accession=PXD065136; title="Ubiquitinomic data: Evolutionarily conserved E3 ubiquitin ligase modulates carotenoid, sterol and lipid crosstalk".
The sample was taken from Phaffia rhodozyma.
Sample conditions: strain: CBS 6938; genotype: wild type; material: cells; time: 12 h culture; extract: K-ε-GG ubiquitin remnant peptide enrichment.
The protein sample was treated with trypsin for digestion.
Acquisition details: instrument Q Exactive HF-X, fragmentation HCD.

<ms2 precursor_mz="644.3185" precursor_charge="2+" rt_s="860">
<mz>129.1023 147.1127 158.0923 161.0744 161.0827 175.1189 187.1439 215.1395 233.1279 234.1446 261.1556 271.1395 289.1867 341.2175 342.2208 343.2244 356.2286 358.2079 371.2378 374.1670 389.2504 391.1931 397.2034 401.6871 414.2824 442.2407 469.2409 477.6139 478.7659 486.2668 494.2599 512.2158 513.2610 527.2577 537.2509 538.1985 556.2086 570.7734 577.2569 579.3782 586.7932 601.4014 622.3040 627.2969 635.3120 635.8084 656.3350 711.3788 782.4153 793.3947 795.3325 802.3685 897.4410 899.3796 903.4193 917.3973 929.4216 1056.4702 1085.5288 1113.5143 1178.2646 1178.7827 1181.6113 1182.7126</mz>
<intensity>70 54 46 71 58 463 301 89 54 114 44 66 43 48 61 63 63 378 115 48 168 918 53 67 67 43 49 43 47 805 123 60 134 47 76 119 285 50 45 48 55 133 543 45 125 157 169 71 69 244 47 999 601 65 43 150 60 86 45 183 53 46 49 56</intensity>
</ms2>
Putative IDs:
1. TLRDPQADSER - near certain
Error: +0.7 ppm
Share of listed intensity explained: 58%
Taxon: Phaffia rhodozyma
Observed mass: 1286.622 Da
Residues the ladder does not order: T1-L2, P5-Q6, S9-E10
What each peak is: y1-NH3 = 158.09, y1 = 175.12, a2 = 187.14, b2 = 215.14, b3 = 371.24, y3-NH3 = 374.17, y3 = 391.19, y7 2+ = 401.69, b4-NH3 = 469.24, b4 = 486.27, y9 2+ = 537.25, y5 = 577.26, precursor-H2O 2+ = 635.31, precursor-NH3 2+ = 635.81, b6 = 711.38, b7 = 782.42, y7 = 802.37, b8 = 897.44, y8-H2O = 899.38, y8 = 917.40, y9-NH3 = 1056.47, b10 = 1113.51